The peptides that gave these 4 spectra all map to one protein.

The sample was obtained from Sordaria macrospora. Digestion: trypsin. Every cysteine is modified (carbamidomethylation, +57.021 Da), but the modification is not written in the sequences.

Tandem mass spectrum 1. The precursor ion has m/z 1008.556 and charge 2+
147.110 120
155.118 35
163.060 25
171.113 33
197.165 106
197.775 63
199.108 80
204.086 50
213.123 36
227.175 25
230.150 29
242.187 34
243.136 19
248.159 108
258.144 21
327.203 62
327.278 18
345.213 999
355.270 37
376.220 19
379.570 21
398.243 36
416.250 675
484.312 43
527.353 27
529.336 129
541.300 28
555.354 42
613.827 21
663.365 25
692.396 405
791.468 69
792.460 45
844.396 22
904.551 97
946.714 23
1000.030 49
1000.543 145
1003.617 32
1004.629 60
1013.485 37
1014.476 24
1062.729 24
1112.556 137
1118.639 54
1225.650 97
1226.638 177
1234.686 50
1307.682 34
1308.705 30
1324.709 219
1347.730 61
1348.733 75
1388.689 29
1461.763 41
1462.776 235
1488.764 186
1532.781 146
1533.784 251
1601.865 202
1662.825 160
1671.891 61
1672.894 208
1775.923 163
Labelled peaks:
248.159  y2 +TK
345.213  y3 +P
416.250  y4 +A
529.336  y5 +I
692.396  y6 +Y
791.468  y7 +V
904.551  y8 +L
1003.617  y9 +V
1118.639  y10 +D
1347.730  y12 +ND
1461.763  y13 +N
1532.781  y14 +A
242.187  b2 +KI
355.270  b3 +L
484.312  b4 +E
555.354  b5 +A
1013.485  b9
1112.556  b10 +V
1225.650  b11 +L
1324.709  b12 +V
1671.891  b15 +YIA
230.150  y2-H2O
327.203  y3-H2O
398.243  y4-H2O
1307.682  b12-NH3
327.278  a3
527.353  a5
1000.030  p-NH3^2
171.113  int(PT-CO)
199.108  int(PT)
227.175  int(IL)
243.136  int(LE)
376.220  int(LVY)
1348.733  y12 13C
1533.784  y14 13C
Rank 1: KILEANNDDVLVYIAPTK
How sure: very high, 99%
Competing matches: none found

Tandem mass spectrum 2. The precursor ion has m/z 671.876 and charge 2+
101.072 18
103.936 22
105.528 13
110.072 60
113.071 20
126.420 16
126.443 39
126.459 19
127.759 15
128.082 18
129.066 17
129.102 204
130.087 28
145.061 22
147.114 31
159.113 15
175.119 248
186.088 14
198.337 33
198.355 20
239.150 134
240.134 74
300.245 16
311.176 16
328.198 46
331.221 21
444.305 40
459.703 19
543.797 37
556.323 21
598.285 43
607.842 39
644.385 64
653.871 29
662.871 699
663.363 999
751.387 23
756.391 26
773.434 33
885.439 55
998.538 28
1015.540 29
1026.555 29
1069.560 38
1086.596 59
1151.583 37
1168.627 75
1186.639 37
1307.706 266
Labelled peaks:
175.119  y1 +R
331.221  y2 +R
444.305  y3 +L
644.385  y5 +AE
773.434  y6 +E
1015.540  y8 +LE
1086.596  y9 +A
543.797  y9^2
607.842  y10^2 +K
328.198  b3 +QKA
1168.627  b10
556.323  y4-NH3
756.391  y6-NH3
885.439  y7-NH3
998.538  y8-NH3
1069.560  y9-NH3
239.150  b2-H2O
240.134  b2-NH3
311.176  b3-NH3
1151.583  b10-NH3
101.072  a1
662.871  p-H2O^2
663.363  p-NH3^2
Rank 1: QKALEEAELRR
How sure: very high, 99%
Competing matches: none found

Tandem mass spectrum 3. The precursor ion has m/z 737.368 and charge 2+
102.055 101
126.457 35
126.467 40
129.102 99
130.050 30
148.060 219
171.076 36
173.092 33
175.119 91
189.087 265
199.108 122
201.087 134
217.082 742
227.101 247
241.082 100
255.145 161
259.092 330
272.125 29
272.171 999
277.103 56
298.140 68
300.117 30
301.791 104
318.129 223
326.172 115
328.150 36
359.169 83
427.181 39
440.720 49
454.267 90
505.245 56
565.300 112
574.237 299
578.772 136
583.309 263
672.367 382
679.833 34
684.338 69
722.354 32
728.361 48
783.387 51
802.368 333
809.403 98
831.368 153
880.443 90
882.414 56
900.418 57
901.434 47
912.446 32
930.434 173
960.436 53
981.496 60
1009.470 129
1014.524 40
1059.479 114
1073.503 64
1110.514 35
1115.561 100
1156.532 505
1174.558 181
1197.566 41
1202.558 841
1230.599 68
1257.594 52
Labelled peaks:
175.119  y1 +R
272.171  y2 +P
672.367  y6
901.434  y8 +ND
1014.524  y9 +L
1115.561  y10 +T
1230.599  y11 +D
359.169  b3 +SRD
802.368  b7
960.436  b9 +AS
1073.503  b10 +L
1202.558  b11 +E
255.145  y2-NH3
583.309  y5-H2O
728.361  p-H2O^2
102.055  E immonium
Rank 1: SRDTLNDASLEPR
How sure: very high, 99%
Competing matches: none found

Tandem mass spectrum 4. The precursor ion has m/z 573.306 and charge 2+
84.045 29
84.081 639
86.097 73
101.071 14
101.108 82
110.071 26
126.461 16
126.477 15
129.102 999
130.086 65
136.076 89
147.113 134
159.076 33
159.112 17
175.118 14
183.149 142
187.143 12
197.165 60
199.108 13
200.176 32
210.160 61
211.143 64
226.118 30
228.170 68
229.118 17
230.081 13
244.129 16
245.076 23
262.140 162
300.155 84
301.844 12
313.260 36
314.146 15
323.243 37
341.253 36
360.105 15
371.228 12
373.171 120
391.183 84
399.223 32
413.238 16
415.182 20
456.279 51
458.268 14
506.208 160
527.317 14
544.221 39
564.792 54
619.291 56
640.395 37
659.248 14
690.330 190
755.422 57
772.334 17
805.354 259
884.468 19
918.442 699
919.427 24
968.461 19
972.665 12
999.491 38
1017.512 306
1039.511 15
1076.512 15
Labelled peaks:
147.113  y1 +K
262.140  y2 +D
391.183  y3 +E
506.208  y4 +D
619.291  y5 +I
690.330  y6 +A
805.354  y7 +D
918.442  y8 +L
1017.512  y9 +V
228.170  b2 +KV
341.253  b3 +L
456.279  b4 +D
527.317  b5 +A
640.395  b6 +I
755.422  b7 +D
884.468  b8 +E
999.491  b9 +D
129.102  y1-H2O
130.086  y1-NH3
244.129  y2-H2O
373.171  y3-H2O
210.160  b2-H2O
211.143  b2-NH3
323.243  b3-H2O
101.108  a1
200.176  a2
313.260  a3
564.792  p-NH3^2
229.118  int(LD)
245.076  int(DE)
300.155  int(LDA)
360.105  int(DED)
399.223  int(VLDA)
413.238  int(LDAI)
415.182  int(DAID)
84.045  E-H2O immonium
84.081  K-NH3 immonium
86.097  L/I immonium
Rank 1: KVLDAIDEDK
How sure: very high, 99%
Competing matches: none found

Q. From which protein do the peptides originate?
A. DEAD/DEAH box helicase (SMACR_01134, A0A8S8ZM46).